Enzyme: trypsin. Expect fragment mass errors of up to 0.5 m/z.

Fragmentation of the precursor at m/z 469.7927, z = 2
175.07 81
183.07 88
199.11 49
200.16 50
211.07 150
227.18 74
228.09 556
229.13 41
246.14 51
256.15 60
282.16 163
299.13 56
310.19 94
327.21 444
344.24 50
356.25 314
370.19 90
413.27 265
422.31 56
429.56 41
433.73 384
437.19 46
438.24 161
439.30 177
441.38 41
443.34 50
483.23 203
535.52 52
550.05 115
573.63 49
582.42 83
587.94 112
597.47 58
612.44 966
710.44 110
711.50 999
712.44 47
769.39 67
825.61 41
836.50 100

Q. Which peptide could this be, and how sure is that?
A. LNVK(+27.99)PLAR
Chance of being right: 0.90

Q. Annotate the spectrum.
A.
| m/z | ion |
|---|---|
| 175.07 | y1 |
| 200.16 | a2 |
| 211.07 | b2-NH3 |
| 228.09 | b2 |
| 246.14 | y2 |
| 299.13 | a3 |
| 310.19 | b3-NH3 |
| 327.21 | b3 |
| 356.25 | y6 2+ |
| 413.27 | y7 2+ |
| 438.24 | y4-H2O |
| 439.30 | y4-NH3 |
| 483.23 | b4 |
| 612.44 | y5 |
| 711.50 | y6 |
| 712.44 | y6 M+1 |
| 825.61 | y7 |

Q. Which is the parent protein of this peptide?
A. Acetyl-CoA acetyltransferase, mitochondrial (Acat1, Q8QZT1, Mus musculus), residues 301 to 308.